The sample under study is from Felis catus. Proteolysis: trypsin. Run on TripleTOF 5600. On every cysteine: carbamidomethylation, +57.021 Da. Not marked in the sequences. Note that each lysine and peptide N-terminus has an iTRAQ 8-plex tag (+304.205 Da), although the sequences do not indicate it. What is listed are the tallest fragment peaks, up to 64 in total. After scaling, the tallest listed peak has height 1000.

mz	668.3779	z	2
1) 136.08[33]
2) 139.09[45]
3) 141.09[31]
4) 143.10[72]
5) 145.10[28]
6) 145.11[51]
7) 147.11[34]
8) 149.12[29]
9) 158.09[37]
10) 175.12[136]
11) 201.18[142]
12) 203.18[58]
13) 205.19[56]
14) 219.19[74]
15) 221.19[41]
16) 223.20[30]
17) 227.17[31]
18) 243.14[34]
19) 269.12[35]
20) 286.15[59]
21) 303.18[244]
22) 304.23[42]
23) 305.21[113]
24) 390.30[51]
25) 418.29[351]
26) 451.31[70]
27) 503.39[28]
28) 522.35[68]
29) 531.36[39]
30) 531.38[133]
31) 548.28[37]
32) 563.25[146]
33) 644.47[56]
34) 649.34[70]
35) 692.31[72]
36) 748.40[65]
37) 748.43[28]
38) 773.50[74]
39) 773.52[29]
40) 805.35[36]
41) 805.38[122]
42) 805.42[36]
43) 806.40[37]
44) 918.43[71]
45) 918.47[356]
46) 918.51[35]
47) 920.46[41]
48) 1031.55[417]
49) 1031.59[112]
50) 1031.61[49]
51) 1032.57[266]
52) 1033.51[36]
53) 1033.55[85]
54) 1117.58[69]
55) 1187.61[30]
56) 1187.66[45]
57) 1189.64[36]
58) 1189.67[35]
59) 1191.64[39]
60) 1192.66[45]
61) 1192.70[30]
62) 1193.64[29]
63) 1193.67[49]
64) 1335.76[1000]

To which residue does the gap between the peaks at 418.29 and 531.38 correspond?
The two peaks differ by 113.09; this matches leucine or isoleucine (L/I), residue mass 113.08.

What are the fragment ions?
175.12: y1
303.18: y2
563.25: y4
692.31: y5
805.38: y6
918.47: y7
418.29: b1
531.38: b2
644.47: b3
773.50: b4
158.09: y1-NH3
286.15: y2-NH3
390.30: a1
503.39: a2
1335.76: parent

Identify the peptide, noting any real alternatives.
#1 LLIEMEQR	high

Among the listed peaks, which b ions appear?
b1, b2, b3 and b4.

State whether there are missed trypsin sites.
Zero.

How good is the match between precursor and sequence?
That is an error of -9.1 ppm, since the calculated m/z is 668.3840.

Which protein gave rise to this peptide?
Creatine kinase B-type (CKB, A0ABI7XBY7), residues 442 to 449.